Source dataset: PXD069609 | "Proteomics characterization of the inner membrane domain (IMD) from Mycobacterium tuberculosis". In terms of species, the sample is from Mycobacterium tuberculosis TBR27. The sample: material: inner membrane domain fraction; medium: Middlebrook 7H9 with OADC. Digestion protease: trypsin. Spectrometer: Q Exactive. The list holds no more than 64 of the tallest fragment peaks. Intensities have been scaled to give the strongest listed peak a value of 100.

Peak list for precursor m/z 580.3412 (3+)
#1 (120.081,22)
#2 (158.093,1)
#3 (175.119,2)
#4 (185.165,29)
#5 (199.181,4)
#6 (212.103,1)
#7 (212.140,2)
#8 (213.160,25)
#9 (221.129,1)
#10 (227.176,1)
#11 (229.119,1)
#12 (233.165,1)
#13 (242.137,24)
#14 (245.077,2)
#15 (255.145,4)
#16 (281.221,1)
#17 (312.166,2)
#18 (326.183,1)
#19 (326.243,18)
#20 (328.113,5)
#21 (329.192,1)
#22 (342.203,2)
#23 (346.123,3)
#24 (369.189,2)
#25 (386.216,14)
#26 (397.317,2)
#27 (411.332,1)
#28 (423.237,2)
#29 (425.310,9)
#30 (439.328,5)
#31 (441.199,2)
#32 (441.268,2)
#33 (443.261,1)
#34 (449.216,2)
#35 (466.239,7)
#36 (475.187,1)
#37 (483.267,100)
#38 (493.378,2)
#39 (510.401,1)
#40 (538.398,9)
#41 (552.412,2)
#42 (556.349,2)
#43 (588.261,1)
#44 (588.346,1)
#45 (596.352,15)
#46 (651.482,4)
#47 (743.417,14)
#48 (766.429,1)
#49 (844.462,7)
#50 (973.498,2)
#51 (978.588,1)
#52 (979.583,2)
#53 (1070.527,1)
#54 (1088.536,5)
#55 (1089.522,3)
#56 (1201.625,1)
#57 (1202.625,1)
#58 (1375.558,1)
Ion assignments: 120.08 imm. F, 158.09 y1-NH3, 175.12 y1, 185.17 a2, 199.18 internal LL-CO, 212.10 internal PGG, 213.16 b2, 227.18 internal LL, 229.12 internal LD, 242.14 y5++, 245.08 internal DE, 255.15 y2-NH3, 312.17 y3-NH3, 326.24 b3, 328.11 internal DET-H2O, 329.19 y3, 342.20 internal LLD, 346.12 internal DET, 369.19 y4-NH3, 386.22 y4, 397.32 a4, 425.31 b4, 439.33 internal LVLL, 441.27 internal VLLD, 466.24 y5-NH3, 483.27 y5, 510.40 a5, 538.40 b5, 596.35 y6, 651.48 b6, 743.42 y7, 844.46 y8, 973.50 y9, 978.59 b9-H2O, 979.58 b9-H2O isotope, 1070.53 y10-H2O, 1088.54 y10, 1089.52 y10 isotope, 1201.63 y11, 1202.63 y11 isotope
Possible peptides:
  LVLVLLDETFLPGGPR [99%]
Modifications: none
Chemical formula: C82H135N19O22
Theoretical neutral mass: 1738.0029 Da
Share of listed intensity explained: 93%
Bonds covered: 13 of 15
Protein match: Alkyl hydroperoxide reductase Rv2159c (Rv2159c, O06218)
Protein positions: 157-172
Organism: Mycobacterium tuberculosis
Observed mass: 1738.002 Da
Residues whose order the peaks leave open: L1-V2, G14-P15